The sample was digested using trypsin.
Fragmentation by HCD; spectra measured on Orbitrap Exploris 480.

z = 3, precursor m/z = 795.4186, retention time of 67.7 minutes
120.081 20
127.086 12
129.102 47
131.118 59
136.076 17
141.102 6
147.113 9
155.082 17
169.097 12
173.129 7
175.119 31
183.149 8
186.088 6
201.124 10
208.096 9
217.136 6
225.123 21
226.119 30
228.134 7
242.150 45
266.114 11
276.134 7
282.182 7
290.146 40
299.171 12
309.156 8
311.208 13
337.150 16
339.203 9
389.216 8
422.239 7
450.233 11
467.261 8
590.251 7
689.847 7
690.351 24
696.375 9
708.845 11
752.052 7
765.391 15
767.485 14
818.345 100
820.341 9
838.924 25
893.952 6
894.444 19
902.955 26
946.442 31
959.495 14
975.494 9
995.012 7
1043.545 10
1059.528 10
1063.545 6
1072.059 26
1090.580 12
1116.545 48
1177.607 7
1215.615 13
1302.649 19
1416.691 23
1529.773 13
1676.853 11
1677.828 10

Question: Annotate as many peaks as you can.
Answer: 175.119 y1 +R | 290.146 y2 +D | 590.251 y5 +AND | 818.345 y7 +PM | 946.442 y8 +K | 1059.528 y9 +I | 1116.545 y10 +G | 1215.615 y11 +V | 1302.649 y12 +S | 1416.691 y13 +N | 708.845 y13²⁺ | 1529.773 y14 +L | 765.391 y14²⁺ | 1676.853 y15 +F | 838.924 y15²⁺ | 902.955 y16²⁺ +Q | 959.495 y17²⁺ +L | 995.012 y18²⁺ +A | 1043.545 y19²⁺ +P | 1072.059 y20²⁺ +G | 242.150 b2 +LQ | 299.171 b3 +G | 467.261 b5 +PA | 893.952 y16-H2O²⁺ | 894.444 y16-NH3²⁺ | 1063.545 y20-NH3²⁺ | 225.123 b2-NH3 | 450.233 b5-NH3 | 127.086 internal GP-CO | 141.102 internal PA-CO | 155.082 internal GP | 169.097 internal PA | 186.088 internal QG | 226.119 internal GPA | 228.134 internal LN | 276.134 internal QF | 282.182 internal PAL | 339.203 internal GPAL | 389.216 internal LQF | 120.081 imm F

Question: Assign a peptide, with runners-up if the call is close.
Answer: LQGPALQFLNSVGIKPMANDDR
Posterior probability: 99%

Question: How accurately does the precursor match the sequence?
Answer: m/z calculated: 795.4179. Resulting error: +0.9 ppm.